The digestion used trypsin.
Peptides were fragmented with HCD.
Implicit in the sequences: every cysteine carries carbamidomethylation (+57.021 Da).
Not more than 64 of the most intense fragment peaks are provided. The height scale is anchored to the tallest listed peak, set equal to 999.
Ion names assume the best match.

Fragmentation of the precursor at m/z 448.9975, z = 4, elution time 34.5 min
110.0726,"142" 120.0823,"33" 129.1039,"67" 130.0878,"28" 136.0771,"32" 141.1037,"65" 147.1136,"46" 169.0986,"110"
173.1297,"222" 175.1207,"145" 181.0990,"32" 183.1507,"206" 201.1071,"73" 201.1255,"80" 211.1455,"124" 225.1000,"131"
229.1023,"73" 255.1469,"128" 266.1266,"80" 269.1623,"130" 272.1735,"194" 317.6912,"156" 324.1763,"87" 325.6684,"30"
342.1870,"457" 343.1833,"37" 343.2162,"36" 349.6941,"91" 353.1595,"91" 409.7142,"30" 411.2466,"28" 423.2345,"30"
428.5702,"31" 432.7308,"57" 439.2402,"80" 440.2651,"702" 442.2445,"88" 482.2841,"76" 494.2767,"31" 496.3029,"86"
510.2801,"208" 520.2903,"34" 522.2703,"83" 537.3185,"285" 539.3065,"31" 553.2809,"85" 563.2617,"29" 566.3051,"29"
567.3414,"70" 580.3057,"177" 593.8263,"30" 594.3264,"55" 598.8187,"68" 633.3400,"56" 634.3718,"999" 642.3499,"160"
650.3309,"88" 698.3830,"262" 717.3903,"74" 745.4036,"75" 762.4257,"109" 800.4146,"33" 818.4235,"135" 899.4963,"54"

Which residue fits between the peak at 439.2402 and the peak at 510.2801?
They sit 71.0399 apart, and that matches alanine (A) (residue mass 71.0371).

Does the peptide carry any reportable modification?
No, there is none to report.

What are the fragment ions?
175.12: y1
272.17: y2
343.22: y3
440.27: y4
537.32: y5
269.16: y5²⁺
634.37: y6
317.69: y6²⁺
762.43: y7
899.50: y8
593.83: y11²⁺
642.35: y12²⁺
428.57: y12³⁺
229.10: b2
342.19: b3
439.24: b4
510.28: b5
580.31: b11²⁺
255.15: y2-NH3
423.23: y4-NH3
520.29: y5-NH3
745.40: y7-NH3
633.34: y12-H2O²⁺
717.39: y14-H2O²⁺
324.18: b3-H2O
201.11: a2
411.25: a4
482.28: a5
141.10: PA-CO internal
169.10: PA internal
173.13: SL-CO internal
183.15: PL-CO internal
201.13: SL internal
211.15: PL internal
225.10: SH internal
266.13: HQ internal
353.16: SHQ internal
522.27: PSLSH internal
650.33: PSLSHQ internal
110.07: Imm-H

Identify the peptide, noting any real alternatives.
1. MPLPAPSLSHQPPPAPR | near certain, 99%